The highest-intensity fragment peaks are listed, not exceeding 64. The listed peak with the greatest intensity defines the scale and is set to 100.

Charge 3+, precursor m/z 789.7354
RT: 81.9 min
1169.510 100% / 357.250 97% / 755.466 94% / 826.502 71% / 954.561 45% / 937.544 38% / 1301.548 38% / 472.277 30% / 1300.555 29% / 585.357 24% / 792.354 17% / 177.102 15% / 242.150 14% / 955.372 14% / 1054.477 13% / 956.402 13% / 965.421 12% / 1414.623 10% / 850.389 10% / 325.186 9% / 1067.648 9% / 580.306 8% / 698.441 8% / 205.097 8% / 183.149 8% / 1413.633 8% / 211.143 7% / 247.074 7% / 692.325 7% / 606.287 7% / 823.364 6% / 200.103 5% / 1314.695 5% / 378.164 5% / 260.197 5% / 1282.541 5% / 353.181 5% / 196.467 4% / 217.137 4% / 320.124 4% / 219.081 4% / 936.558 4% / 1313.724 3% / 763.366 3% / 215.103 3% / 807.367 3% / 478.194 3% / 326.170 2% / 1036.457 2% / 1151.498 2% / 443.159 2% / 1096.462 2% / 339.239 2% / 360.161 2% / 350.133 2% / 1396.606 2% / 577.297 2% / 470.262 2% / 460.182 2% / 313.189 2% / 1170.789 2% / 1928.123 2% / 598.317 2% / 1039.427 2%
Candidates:
  GFDSAKGEYVDMIQAGILDPLK: confident
Modifications: none
Monoisotopic mass: 2366.1828 Da
Error: +0.7 ppm
Intensity explained: 85%
Bond coverage: 16 of 21
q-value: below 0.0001
Peak labels:
b11 1169.51
y3 357.25
y7 755.47
y8 826.50
y9 954.56
y9-17 937.54
b12 13C 1301.55
y4 472.28
b12 1300.56
y5 585.36
b8 792.35
a2 177.10
IQ internal 242.15
b10 1054.48
y10 1067.65
y6 698.44
b2 205.10
PL-28 internal 183.15
b13 1413.63
PL internal 211.14
DM internal 247.07
b6 606.29
QA internal 200.10
YVD internal 378.16
y2 260.20
b12-18 1282.54
b3 320.12
DM-28 internal 219.08
y9-18 936.56
y12 1313.72
VD internal 215.10
b5 478.19
LDP internal 326.17
b11-18 1151.50
y3-18 339.24
DMI internal 360.16
FDS internal 350.13
b13-17 1396.61
b5-18 460.18
IQA internal 313.19

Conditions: Sample from Sordaria macrospora. Experimental condition: strain: R19027 (wild type); genotype: wild type; genome: PRJNA391581; material: mycelium; time: 7 days; medium: BMM liquid medium; method: trypsin digestion, pH 8. For digestion, trypsin was used.